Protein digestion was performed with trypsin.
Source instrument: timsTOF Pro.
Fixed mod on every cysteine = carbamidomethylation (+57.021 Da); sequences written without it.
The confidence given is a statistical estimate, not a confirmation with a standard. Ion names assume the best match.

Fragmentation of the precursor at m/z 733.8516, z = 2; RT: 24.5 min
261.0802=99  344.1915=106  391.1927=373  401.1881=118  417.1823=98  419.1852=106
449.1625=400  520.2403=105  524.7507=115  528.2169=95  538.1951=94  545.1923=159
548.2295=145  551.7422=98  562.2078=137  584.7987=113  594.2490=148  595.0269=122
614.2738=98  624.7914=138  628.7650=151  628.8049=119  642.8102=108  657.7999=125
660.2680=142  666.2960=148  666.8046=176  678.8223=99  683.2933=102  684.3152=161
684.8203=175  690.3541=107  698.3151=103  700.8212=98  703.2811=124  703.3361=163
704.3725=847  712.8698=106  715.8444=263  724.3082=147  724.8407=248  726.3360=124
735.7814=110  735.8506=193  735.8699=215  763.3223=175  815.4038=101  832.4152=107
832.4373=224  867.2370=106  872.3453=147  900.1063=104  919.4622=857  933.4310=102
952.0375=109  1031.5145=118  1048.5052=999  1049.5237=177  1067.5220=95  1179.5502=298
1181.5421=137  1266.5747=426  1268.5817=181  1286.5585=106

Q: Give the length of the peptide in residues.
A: It has 13 residues.

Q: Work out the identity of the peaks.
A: 704.37 y6; 832.44 y7 +Q; 919.46 y8 +S; 1048.51 y9 +E; 524.75 y9++; 1179.55 y10 +M; 1266.57 y11 +S; 684.32 y12++ +T; 548.23 b5; 763.32 b7 +SQ; 815.40 y7-NH3; 624.79 y11-H2O++; 520.24 a5; 724.84 p-H2O++; 449.16 int(TSME); 684.82 y12++ M+1

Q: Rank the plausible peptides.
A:
1) VTSMESQTDDIIK (99%)

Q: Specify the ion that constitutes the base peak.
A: Ion: y9. m/z: 1048.5052. Corresponds to the last 9 residues (ESQTDDIIK), charge 1+.

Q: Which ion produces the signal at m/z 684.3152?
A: m/z 684.3152 is due to y12++, that is, the last 12 residues (TSMESQTDDIIK), charge 2+.